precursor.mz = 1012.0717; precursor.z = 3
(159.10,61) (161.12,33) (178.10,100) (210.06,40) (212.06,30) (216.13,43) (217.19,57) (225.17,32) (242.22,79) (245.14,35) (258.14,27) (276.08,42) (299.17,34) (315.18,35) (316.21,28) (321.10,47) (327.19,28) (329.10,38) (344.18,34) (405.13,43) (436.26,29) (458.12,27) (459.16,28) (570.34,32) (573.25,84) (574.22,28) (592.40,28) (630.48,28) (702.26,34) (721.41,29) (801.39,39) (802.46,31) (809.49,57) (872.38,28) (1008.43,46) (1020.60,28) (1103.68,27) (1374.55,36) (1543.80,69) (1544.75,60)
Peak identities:
y2 276.08
y3 436.26
y4 573.25
y6 809.49
y6++ 405.13
y12 1543.80
b2 242.22
b3 329.10
b9 1020.60
y2-H2O 258.14
imm. W 159.10
y4 isotope 574.22
y12 isotope 1544.75
Top hit: LQSGAWGC[Carbamidomethyl]C[Carbamidomethyl]PFVQAVC[Carbamidomethyl]C[Carbamidomethyl]EDHVHC[Carbamidomethyl]C[Carbamidomethyl]P (0.90)
Monoisotopic mass: 3033.1907 Da
Mass error: +0.8 ppm
Share of listed intensity explained: 39%
Cleavages seen: 8 of 24
Neutral mass: 3033.193 Da
Order not shown by the fragments: L1-Q2, G4-C9, P10-Q13, A14-D19, H20-V21, C24-P25

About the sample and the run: Protease: trypsin. The fragmentation method was HCD. Low-resolution MS/MS; allow 0.5 m/z on fragment masses.